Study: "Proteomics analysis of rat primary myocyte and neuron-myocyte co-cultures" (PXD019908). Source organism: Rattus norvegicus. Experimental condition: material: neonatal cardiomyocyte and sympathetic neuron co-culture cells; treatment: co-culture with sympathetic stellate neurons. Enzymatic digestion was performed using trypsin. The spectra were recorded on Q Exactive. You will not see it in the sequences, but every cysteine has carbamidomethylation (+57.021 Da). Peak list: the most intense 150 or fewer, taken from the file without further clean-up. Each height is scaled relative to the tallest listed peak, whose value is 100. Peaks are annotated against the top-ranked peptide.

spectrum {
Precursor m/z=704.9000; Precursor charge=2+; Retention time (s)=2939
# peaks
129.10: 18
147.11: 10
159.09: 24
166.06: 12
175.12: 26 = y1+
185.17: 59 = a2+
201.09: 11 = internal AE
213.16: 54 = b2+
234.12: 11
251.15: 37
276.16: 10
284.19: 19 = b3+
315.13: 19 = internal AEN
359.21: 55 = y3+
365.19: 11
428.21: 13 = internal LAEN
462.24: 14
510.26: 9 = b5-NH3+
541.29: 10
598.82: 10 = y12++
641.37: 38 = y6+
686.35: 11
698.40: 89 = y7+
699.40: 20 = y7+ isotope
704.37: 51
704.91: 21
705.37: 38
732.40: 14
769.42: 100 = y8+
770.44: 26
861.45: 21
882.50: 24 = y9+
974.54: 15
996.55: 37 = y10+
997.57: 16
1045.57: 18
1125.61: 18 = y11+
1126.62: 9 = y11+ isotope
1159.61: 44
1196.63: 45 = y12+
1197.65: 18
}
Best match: VLAENLAGPGKPSR (0.99)
Modifications: none; Elemental formula: C61H105N19O19; Calculated monoisotopic mass: 1407.7834 Da; Precursor mass error: +1.4 ppm; Bonds covered: 9 of 13; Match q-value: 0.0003; Precursor neutral mass: 1407.785 Da; Order not shown by the fragments: V1-L2, P9-K11, P12-S13